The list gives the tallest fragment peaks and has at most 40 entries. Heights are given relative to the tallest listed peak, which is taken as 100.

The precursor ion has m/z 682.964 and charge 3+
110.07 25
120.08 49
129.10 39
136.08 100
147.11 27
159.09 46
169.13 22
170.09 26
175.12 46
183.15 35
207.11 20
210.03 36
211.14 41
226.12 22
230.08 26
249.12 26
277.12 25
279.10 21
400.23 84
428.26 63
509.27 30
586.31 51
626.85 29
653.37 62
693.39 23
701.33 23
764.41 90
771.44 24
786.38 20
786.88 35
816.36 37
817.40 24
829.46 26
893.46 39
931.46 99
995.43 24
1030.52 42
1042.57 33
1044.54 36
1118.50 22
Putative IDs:
- NDDPVLGDANGYDDWPAGR, 0.90
Mods: none | Elemental formula: C87H123N25O33 | Intensity explained: 28% | Cleavages seen: 6 of 18 | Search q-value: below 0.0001 | From protein: Arginine kinase (DPMN_052597, A0A9D4CLS7) | Order taken from the database: N1-D2, D3-Y12, P16-G18
Ion assignments:
110.07 25 ?
120.08 49 ?
129.10 39 ?
136.08 100 Y immonium
147.11 27 ?
159.09 46 W immonium
169.13 22 ?
170.09 26 ?
175.12 46 y1
183.15 35 ?
207.11 20 ?
210.03 36 ?
211.14 41 ?
226.12 22 int PAG
230.08 26 b2
249.12 26 ?
277.12 25 ?
279.10 21 ?
400.23 84 y4
428.26 63 ?
509.27 30 ?
586.31 51 y5
626.85 29 ?
653.37 62 ?
693.39 23 ?
701.33 23 y6
764.41 90 ?
771.44 24 ?
786.38 20 ?
786.88 35 ?
816.36 37 y7
817.40 24 ?
829.46 26 ?
893.46 39 ?
931.46 99 ?
995.43 24 ?
1030.52 42 ?
1042.57 33 ?
1044.54 36 ?
1118.50 22 ?
Probably mixed in: RGITPQYDLIANEGAVHEPTFIMR [z=4] - 428.26 (b4), 653.37 (b6), 764.41 (y6), 893.46 (y7), 931.46 (b8), 1030.52 (y8), 1044.54 (b9)

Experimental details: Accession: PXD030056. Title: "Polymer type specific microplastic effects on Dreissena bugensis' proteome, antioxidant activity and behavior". This one is from Dreissena rostriformis bugensis. Recorded for this sample: material: digestive gland. The enzyme used for digestion was trypsin. Spectrometer: Q Exactive HF-X.